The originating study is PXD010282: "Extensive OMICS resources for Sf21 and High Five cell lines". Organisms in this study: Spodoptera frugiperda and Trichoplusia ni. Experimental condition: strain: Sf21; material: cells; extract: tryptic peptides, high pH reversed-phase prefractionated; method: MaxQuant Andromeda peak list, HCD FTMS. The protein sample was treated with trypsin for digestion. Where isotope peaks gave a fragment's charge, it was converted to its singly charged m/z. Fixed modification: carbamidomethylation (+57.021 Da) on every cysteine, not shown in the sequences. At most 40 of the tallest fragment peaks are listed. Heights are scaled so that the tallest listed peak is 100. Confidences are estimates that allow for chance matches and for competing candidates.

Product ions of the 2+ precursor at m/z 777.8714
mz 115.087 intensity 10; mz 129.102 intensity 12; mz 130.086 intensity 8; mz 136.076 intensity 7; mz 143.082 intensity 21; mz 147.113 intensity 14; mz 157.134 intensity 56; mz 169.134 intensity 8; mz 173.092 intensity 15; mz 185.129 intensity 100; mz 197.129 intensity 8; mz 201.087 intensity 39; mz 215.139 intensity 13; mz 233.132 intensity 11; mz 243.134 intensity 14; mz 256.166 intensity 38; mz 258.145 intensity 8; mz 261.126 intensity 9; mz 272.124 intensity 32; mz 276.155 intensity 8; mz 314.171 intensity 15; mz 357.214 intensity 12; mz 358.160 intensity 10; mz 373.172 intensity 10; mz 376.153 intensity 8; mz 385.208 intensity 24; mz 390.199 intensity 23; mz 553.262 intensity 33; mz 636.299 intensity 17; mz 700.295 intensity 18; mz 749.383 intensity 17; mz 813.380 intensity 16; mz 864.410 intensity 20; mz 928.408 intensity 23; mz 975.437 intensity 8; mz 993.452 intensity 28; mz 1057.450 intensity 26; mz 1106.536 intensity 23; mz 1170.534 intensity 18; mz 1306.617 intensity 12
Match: IAAELEDLM[+15.9949]YNEK (very strong, 99%)
Chemical formula: C67H107N15O25S | Monoisotopic mass: 1553.7283 Da | Mass error: -0.1 ppm | Bond coverage: 11 of 12 | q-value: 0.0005 | Precursor neutral mass: 1553.728 Da
Fragment ions: internal AA-CO = 115.09, y1-H2O = 129.10, y1-NH3 = 130.09, immonium Y = 136.08, internal AA = 143.08, y1 = 147.11, a2 = 157.13, internal AE-CO = 173.09, b2 = 185.13, internal AE = 201.09, internal EL-CO = 215.14, internal LM[+15.9949]-CO = 233.13, internal EL = 243.13, b3 = 256.17, y2-H2O = 258.15, internal LM[+15.9949] = 261.13, internal AAE = 272.12, y2 = 276.16, internal AEL = 314.17, a4 = 357.21, internal LED = 358.16, y3-NH3 = 373.17, internal DLM[+15.9949] = 376.15, b4 = 385.21, y3 = 390.20, y4 = 553.26, y5-CH4SO = 636.30, y5 = 700.30, y6-CH4SO = 749.38, y6 = 813.38, y7-CH4SO = 864.41, y7 = 928.41, y8-CH4SO = 993.45, y8 = 1057.45, y9-CH4SO = 1106.54, y9 = 1170.53, y11-CH4SO = 1306.62